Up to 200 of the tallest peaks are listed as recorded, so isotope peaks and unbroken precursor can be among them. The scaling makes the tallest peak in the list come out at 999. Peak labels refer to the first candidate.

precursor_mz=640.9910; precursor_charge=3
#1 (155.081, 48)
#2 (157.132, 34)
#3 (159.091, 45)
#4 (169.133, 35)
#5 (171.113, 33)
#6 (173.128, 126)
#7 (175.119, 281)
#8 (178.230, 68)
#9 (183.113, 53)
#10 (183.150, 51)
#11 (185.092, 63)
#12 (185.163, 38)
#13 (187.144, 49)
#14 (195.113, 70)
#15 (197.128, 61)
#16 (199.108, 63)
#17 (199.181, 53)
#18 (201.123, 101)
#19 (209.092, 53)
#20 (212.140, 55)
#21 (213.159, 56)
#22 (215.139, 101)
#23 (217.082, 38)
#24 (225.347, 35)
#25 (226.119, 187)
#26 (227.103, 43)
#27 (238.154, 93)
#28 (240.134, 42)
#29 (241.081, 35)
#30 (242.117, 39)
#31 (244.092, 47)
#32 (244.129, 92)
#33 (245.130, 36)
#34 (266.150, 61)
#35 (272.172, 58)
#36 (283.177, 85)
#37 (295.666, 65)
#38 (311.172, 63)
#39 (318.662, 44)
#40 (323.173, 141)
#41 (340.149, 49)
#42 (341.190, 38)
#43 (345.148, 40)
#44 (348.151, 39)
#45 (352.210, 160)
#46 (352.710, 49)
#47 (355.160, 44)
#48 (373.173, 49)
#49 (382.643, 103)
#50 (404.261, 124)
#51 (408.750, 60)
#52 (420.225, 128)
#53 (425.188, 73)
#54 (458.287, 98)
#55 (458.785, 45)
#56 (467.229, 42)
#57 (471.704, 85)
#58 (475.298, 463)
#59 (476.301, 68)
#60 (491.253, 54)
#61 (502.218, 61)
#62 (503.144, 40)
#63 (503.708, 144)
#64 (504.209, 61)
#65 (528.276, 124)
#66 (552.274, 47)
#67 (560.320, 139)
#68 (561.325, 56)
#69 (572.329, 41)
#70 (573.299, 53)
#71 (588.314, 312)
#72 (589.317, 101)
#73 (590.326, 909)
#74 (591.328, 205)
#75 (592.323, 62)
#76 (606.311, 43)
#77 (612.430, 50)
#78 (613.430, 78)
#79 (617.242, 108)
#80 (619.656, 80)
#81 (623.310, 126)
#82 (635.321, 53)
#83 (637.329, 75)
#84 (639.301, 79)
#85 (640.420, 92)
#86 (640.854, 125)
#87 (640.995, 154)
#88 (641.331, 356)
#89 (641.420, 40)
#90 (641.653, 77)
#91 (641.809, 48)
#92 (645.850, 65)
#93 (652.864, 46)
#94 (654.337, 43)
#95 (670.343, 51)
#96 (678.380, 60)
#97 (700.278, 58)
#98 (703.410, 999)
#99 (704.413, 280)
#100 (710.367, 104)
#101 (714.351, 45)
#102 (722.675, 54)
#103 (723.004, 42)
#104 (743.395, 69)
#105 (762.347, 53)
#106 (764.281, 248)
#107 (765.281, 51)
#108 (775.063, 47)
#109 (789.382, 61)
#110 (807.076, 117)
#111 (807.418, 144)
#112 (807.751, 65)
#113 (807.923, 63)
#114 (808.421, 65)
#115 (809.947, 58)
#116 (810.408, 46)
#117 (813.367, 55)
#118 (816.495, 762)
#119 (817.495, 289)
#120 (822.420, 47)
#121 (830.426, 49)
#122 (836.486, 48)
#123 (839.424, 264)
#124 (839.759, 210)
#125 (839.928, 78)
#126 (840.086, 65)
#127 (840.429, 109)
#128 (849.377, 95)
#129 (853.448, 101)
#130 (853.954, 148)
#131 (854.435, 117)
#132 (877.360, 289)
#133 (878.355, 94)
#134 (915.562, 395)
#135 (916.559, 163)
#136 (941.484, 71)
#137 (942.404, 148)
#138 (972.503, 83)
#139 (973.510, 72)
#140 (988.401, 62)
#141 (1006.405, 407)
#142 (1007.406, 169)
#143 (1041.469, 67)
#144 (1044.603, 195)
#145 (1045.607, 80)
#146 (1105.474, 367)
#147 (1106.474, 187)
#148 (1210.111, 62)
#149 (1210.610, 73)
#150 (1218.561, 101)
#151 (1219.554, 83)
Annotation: 703.410 = y6; 590.326 = y5; 816.495 = y7; 475.298 = y4; 1006.405 = b8; 915.562 = y8; 1105.474 = b9; 817.495 = y7+i; 877.360 = b7; 175.119 = y1; 704.413 = y6+i; 839.424 = y14^2; 764.281 = b6; 591.328 = y5+i; 1044.603 = y9; 226.119 = b2-H2O; 1106.474 = b9+i; 1007.406 = b8+i; 916.559 = y8+i; 352.210 = y6^2; 640.995 = parent^3; 942.404 = b8-CH4SO; 503.708 = b8^2; 404.261 = y3; 840.429 = y14^2+2i; 617.242 = b5; 382.643 = b6^2; 1218.561 = b10; 458.287 = y8^2; 878.355 = b7+i; 238.154 = y4^2; 244.129 = b2; 1219.554 = b10+i; 619.656 = parent-CH4SO^3; 1045.607 = y9+i; 839.928 = y14^2+i; 476.301 = y4+i; 1041.469 = b9-CH4SO; 295.666 = y5^2; 988.401 = b8-H2O; 504.209 = b8^2+i; 502.218 = b4; 408.750 = y7^2; 700.278 = b6-CH4SO; 213.159 = int VL; 813.367 = b7-CH4SO; 635.321 = parent-NH3^3; 573.299 = y5-NH3; 765.281 = b6+i; 830.426 = y14-H2O^2; 373.173 = b3; 352.710 = y6^2+i; 652.864 = y11^2; 458.785 = y8^2+i; 355.160 = b3-H2O; 227.103 = b2-NH3; 185.163 = int VL-CO; 245.130 = b2+i
Peptide candidates:
* DKEEDM(+15.99)LEVLLDATKR (0.99)
Theoretical neutral mass: 1919.9510 Da
Bonds covered: 13 of 15
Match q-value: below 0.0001
Protein: Tenascin-R (Tnr, Q8BYI9)
Taxon: Mus musculus
Residues whose order the peaks leave open: D1-K2, T14-K15

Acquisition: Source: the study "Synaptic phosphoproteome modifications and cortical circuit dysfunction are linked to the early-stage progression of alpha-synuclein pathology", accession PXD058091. The biological material was derived from Mus musculus. The sample: strain: C57; material: sensorimotor cortex homogenate; treatment: alpha-synuclein preformed fibrils; time: 3 months post-injection; extract: phosphopeptide enrichment (PolyMAC). The enzyme used for digestion was trypsin. How were the spectra acquired? On Orbitrap Fusion Lumos, using HCD.